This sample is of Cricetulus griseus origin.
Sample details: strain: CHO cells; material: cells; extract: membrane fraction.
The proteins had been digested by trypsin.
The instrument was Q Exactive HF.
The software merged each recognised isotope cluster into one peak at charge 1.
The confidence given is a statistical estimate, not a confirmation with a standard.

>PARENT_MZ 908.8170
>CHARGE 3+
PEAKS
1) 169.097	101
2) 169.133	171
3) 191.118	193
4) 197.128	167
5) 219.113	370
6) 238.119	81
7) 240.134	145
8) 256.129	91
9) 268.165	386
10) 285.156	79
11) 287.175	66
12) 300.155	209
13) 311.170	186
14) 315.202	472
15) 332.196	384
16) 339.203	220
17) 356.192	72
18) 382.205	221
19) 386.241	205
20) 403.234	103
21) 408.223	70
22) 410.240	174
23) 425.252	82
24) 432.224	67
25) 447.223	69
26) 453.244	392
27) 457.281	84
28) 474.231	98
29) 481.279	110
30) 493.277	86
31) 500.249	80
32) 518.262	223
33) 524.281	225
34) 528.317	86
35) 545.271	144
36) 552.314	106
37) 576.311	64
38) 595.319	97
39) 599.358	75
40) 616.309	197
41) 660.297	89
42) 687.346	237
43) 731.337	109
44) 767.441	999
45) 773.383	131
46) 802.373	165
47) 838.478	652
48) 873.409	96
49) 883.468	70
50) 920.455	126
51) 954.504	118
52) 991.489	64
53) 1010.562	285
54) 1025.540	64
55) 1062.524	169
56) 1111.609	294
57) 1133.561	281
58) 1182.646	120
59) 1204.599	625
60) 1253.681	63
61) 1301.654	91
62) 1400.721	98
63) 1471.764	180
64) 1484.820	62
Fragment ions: 315.20 is y3 +PAK, 386.24 is y4 +A, 457.28 is y5 +A, 528.32 is y6 +A, 767.44 is y9 +PAA, 838.48 is y10 +A, 1010.56 is y12 +TA, 1111.61 is y13 +T, 1182.65 is y14 +A, 1253.68 is y15 +A, 219.11 is b2 +AF, 332.20 is b3 +L, 403.23 is b4 +A, 518.26 is b5 +D, 773.38 is b8 +PSA, 920.46 is b9 +F, 991.49 is b10 +A, 1062.52 is b11 +A, 1133.56 is b12 +A, 1204.60 is b13 +A, 1301.65 is b14 +P, 1400.72 is b15 +V, 1471.76 is b16 +A, 500.25 is b5-H2O, 191.12 is a2, 169.10 is int(AP), 169.13 is int(PV-CO), 197.13 is int(PV), 238.12 is int(PSA-H2O), 240.13 is int(AAP), 256.13 is int(PSA), 268.17 is int(APV), 285.16 is int(AAAA), 300.16 is int(LAD), 311.17 is int(AAAP), 339.20 is int(AAPV), 410.24 is int(PVAAA), 447.22 is int(FLAD), 453.24 is int(PAAAAA), 474.23 is int(PSAFA), 545.27 is int(PSAFAA)
Assignment: AFLADPSAFAAAAPVAAATTAAPAAAAAPAK (prob. 99%)
Mass error: +0.3 ppm
Bond coverage: 22 of 30
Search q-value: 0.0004
Precursor neutral mass: 2723.429 Da
Stretches of unproven order: A1-F2, P6-A8, T20-A21, P23-A25, P29-K31